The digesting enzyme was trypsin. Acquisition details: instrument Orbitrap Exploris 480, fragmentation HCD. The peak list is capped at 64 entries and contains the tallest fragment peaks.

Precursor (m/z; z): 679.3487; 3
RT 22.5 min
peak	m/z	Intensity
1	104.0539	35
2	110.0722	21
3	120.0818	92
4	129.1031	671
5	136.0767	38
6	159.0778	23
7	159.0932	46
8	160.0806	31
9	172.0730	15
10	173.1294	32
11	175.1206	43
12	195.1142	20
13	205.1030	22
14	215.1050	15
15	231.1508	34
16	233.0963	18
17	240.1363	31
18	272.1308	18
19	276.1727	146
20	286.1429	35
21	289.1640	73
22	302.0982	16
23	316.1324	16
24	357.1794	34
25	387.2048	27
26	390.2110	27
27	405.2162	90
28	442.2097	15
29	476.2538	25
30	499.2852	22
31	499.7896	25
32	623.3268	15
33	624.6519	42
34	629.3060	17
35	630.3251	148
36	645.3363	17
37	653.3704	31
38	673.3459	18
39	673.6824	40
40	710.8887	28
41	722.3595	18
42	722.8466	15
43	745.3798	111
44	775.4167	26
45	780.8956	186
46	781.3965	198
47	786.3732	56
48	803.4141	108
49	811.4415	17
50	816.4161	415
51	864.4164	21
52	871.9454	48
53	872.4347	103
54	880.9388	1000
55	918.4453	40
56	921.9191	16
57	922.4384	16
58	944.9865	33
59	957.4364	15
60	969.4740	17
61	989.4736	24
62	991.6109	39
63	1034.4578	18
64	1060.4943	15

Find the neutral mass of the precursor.
2035.024 Da, calculated as (m/z − 1.00728) × 3.

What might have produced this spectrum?
FKEAAEAYEVLRNPENR [near certain, 99%]

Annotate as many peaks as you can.
175.1206 = y1, 289.1640 = y2, 629.3060 = y5, 499.2852 = y8^2, 645.3363 = y10^2, 745.3798 = y12^2, 780.8956 = y13^2, 816.4161 = y14^2, 880.9388 = y15^2, 944.9865 = y16^2, 630.3251 = y16^3, 276.1727 = b2, 405.2162 = b3, 476.2538 = b4, 387.2048 = b3-H2O, 673.3459 = prec-H2O^3, 120.0818 = immonium F, 136.0767 = immonium Y, 499.7896 = y8^2 13C, 673.6824 = prec-H2O^3 13C, 781.3965 = y13^2 13C